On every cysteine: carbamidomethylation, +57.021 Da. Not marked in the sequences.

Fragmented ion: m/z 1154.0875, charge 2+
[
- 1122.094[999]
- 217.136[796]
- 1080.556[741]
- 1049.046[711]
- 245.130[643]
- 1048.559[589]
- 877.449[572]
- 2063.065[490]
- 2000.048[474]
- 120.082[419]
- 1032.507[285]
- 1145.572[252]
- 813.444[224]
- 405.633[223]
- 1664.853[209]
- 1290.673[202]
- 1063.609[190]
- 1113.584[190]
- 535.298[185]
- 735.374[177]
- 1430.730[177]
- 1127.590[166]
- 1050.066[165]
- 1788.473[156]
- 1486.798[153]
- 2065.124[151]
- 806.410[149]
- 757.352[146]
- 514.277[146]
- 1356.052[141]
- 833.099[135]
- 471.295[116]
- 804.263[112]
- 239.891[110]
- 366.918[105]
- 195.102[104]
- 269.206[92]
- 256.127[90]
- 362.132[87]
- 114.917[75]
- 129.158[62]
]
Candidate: FPPATENFLYHLAAAEQM[+15.9949]LK
ID confidence: 99%
Calculated mass: 2306.1405 Da
Explained intensity: 50%
Order taken from the database: P3-T5, F8-L9, H11-L12, A15-E16, Q17-K20
Ions assigned: imm(F) 120.082; a2+ 217.136; b2+ 245.130; y4-CH4SO+ 471.295; b5+ 514.277; y4+ 535.298; y6+ 735.374; b7+ 757.352; y7+ 806.410; y8+ 877.449; y19++ 1080.556; y10+ 1127.590; precursor-NH3++ 1145.572; y11+ 1290.673; b12+ 1430.730; y14+ 1664.853; y18+ 2063.065

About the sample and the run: The sample is from Homo sapiens. Enzyme used for proteolysis: trypsin. How were the ions fragmented? By HCD.